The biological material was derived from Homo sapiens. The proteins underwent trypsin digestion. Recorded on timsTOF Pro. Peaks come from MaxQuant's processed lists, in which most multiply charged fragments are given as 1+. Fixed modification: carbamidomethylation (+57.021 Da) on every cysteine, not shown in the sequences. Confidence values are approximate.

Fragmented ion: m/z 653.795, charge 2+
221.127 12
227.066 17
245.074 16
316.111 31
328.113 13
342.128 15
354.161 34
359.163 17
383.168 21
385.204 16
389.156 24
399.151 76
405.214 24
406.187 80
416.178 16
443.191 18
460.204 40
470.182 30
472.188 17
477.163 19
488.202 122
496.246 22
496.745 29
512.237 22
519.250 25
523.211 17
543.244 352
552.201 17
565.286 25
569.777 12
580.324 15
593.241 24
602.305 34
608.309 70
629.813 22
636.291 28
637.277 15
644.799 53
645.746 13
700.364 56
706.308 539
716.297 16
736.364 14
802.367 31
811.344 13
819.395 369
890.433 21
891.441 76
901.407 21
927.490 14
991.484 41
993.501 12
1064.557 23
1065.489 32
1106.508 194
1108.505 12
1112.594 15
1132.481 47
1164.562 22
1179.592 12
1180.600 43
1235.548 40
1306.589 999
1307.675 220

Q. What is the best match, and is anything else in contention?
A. AEDTALYHCAR (confidence 99%)

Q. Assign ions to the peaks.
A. 1306.589: prec, 706.308: y5, 819.395: y6, 543.244: y4, 1106.508: y9, 488.202: b5, 406.187: y3, 399.151: b4-H2O, 644.799: prec-H2O 2+, 1132.481: b10, 991.484: y8, 1235.548: y10, 460.204: a5, 316.111: b3, 802.367: y6-NH3, 470.182: b5-H2O, 389.156: y3-NH3, 496.246: y8 2+, 890.433: y7, 901.407: b8